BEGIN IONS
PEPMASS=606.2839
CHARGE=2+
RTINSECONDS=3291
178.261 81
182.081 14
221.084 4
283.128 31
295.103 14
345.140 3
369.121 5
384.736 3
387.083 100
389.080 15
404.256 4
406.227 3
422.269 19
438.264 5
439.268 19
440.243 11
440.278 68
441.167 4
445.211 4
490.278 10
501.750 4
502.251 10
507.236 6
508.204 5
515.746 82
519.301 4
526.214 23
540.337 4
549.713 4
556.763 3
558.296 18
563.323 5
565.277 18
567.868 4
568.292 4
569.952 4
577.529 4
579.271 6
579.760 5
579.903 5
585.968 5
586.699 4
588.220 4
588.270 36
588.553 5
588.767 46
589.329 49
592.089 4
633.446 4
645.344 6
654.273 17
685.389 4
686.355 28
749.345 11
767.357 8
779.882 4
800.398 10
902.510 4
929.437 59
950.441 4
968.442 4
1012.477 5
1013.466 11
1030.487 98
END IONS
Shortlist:
#1 M(+15.99)PSILQNETY | confident, 98%
Chemical formula: C52H82N12O19S; Calculated monoisotopic mass: 1210.5540 Da; Error: -0.6 ppm; Intensity explained: 33%; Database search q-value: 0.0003; Taxon: Homo sapiens; Precursor neutral mass: 1210.553 Da; Residues whose order the peaks leave open: M1-I4
Annotated peaks: b9 = 1030.487 | b8 = 929.437 | y2 = 283.128 | b6 = 686.355 | y4 = 526.214 | b5 = 558.296 | y5 = 654.273 | y1 = 182.081 | y6-H2O = 749.345 | b9-NH3 = 1013.466 | b7 = 800.398 | y6 = 767.357 | y4-H2O = 508.204 | b9-H2O = 1012.477 | b4 = 445.211 | y8-NH3 = 950.441 | int NET = 345.140

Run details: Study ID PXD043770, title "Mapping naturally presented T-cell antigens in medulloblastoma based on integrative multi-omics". The sample derives from Homo sapiens. Sample conditions: material: brain tumor tissue; clinical group: medulloblastoma; extract: HLA class I immunoprecipitation (W6/32). Enzyme field: none; sample not digested. Run on Orbitrap Fusion Lumos, fragmented with CID.